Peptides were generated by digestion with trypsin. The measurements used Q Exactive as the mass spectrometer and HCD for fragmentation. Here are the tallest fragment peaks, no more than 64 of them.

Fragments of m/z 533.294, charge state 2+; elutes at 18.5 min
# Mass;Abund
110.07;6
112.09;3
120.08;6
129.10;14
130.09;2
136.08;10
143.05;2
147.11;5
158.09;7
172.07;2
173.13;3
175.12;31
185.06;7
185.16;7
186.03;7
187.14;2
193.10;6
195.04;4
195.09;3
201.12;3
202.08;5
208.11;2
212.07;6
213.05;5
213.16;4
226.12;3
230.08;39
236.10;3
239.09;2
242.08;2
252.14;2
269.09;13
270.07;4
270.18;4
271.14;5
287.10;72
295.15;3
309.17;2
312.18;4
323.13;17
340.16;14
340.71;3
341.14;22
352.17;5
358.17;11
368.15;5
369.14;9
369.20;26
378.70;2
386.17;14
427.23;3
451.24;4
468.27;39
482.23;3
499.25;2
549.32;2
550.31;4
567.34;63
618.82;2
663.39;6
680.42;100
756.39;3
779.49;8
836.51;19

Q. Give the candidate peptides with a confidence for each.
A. DNGVIVVGHR
Estimated confidence: secure
Runners-up: none found

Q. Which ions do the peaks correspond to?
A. 175.12 is y1+ +R; 312.18 is y2+ +H; 369.20 is y3+ +G; 468.27 is y4+ +V; 567.34 is y5+ +V; 680.42 is y6+ +I; 340.71 is y6++; 779.49 is y7+ +V; 836.51 is y8+ +G; 230.08 is b2+ +DN; 287.10 is b3+ +G; 386.17 is b4+ +V; 499.25 is b5+ +I; 158.09 is y1-NH3+; 295.15 is y2-NH3+; 352.17 is y3-NH3+; 451.24 is y4-NH3+; 550.31 is y5-NH3+; 663.39 is y6-NH3+; 212.07 is b2-H2O+; 213.05 is b2-NH3+; 269.09 is b3-H2O+; 270.07 is b3-NH3+; 368.15 is b4-H2O+; 369.14 is b4-NH3+; 482.23 is b5-NH3+; 202.08 is a2+; 358.17 is a4+; 172.07 is internal-NG; 185.16 is internal-VI-CO; 195.09 is internal-GH; 213.16 is internal-VI; 270.18 is internal-GVI; 271.14 is internal-NGV; 110.07 is immonium H; 112.09 is immonium R-NH3

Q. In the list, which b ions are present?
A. b2, b3, b4 and b5.

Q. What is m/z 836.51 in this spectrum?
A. Assignment for m/z 836.51: y8+, i.e. the last 8 residues (GVIVVGHR), charge 1+.

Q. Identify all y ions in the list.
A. y1, y2, y3, y4, y5, y6, y7 and y8.

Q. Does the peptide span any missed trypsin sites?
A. Zero missed sites.